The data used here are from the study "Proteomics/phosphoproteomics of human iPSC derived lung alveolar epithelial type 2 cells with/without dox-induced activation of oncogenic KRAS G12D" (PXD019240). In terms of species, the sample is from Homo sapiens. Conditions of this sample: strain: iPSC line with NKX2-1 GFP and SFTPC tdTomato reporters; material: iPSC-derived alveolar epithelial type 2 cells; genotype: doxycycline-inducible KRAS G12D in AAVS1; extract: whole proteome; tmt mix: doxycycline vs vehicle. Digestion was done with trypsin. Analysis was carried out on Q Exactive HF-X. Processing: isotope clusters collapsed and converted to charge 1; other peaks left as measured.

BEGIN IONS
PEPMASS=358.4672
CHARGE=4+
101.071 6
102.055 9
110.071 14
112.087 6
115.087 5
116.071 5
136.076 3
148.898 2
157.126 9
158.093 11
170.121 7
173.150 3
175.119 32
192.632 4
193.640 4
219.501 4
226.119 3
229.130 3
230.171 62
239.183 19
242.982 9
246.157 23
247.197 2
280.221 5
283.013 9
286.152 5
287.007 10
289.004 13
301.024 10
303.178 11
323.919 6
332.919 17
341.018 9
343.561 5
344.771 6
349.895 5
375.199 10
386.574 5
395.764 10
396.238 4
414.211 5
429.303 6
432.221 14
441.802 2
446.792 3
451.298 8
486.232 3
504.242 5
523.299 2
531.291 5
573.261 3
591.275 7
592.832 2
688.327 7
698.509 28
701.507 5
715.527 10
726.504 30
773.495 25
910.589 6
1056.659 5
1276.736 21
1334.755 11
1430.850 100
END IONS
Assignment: [+229.1629]-RK[+229.1629]PSEEAR
Reliability: confident
Chemical formula: C55[13C]8H109N17[15N]2O18 | Calculated mass: 1429.8407 Da | Precursor error: -0.7 ppm | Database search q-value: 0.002 | Source protein: E3 ubiquitin-protein ligase LRSAM1 (LRSAM1, Q6UWE0) | Organism: Homo sapiens
Annotated peaks: 1430.850 -> p; 230.171 -> intact tag; 175.119 -> y_1; 726.504 -> b_2-NH3; 246.157 -> y_2; 158.093 -> y_1-NH3; 375.199 -> y_3; 102.055 -> E immonium; 688.327 -> y_6; 591.275 -> y_5; 112.087 -> R-NH3 immonium; 910.589 -> b_4-NH3; 504.242 -> y_4; 1056.659 -> b_5; 193.640 -> b_1++; 486.232 -> y_4-H2O; 229.130 -> y_2-NH3; 573.261 -> y_5-H2O; 523.299 -> y_7++